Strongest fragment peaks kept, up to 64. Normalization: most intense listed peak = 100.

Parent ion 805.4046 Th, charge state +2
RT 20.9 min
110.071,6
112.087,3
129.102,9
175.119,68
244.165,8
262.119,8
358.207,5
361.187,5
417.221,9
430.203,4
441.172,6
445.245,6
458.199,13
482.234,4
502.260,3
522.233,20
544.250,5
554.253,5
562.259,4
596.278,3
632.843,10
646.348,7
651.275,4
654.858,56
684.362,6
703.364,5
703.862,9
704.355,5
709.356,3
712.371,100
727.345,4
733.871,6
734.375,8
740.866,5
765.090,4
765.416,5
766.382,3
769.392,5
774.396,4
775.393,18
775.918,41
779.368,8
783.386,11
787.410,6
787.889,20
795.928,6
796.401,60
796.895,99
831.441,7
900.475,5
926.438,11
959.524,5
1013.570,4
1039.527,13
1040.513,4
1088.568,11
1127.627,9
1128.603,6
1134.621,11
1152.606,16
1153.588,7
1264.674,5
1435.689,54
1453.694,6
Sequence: GEDRIIFKETMDR
Assignment confidence: near certain, 99%
Mods: none; Molecular formula: C68H112N20O23S; Share of listed intensity explained: 67%; Bonds covered: 9 of 12; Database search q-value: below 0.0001; Source protein: Carbamoyl phosphate synthase large chain (carB, B2UPH5); Position in protein: 126-138; Species: Akkermansia muciniphila; Stretches of unproven order: G1-E2, T10-D12
Peak labels: 175.119 (y_1+); 522.233 (y_4+); 651.275 (y_5+); 779.368 (y_6+); 926.438 (y_7+); 1039.527 (y_8+); 1152.606 (y_9+); 654.858 (y_10++); 712.371 (y_11++); 458.199 (b_4+); 684.362 (b_6+); 831.441 (b_7+); 959.524 (b_8+); 1088.568 (b_9+); 1435.689 (b_12+); 646.348 (y_10-NH3++); 703.364 (y_11-H2O++); 703.862 (y_11-NH3++); 441.172 (b_4-NH3+); 554.253 (b_5-NH3+); 430.203 (a_4+); 796.401 (prec-H2O++); 796.895 (prec-NH3++); 112.087 (R-NH3 immonium)

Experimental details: Species of origin: Akkermansia muciniphila ATCC BAA-835. Conditions of this sample: strain: MucT (ATCC BAA-835); material: cells; medium: basal medium; treatment: vehicle control; time: 21 h. Proteins were proteolysed with trypsin. Precursors were fragmented using HCD; instrument: Orbitrap Exploris 480.